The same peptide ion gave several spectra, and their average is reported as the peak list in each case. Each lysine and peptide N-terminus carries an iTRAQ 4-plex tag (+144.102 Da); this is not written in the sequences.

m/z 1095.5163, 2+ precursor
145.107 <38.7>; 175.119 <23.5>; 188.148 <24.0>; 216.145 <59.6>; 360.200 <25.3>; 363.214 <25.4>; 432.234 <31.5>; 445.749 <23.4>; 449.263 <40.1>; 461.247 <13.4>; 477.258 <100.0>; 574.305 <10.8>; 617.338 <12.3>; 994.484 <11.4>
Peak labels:
  175.119 y1 +R
  360.200 y3 +AN
  461.247 y4 +T
  216.145 b1 +A
  363.214 b2 +F
  477.258 b3 +N
  574.305 b4 +P
  994.484 y9-CH4SO
  188.148 a1
  449.263 a3
  145.107 whole tag
Candidate peptides: {"AFNPTQAEETYSM(+15.99)VTANR": "strong, 90%"}
Modifications: oxidation on M13; Chemical formula: C90[13C]3H144N25[15N]O33S; Calculated mass: 2189.0181 Da; Bond coverage: 7 of 17; Taxon: Arabidopsis thaliana; Residues whose order the peaks leave open: T5-V14, A16-N17

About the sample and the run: Sample from Arabidopsis thaliana. Fragmentation type: HCD.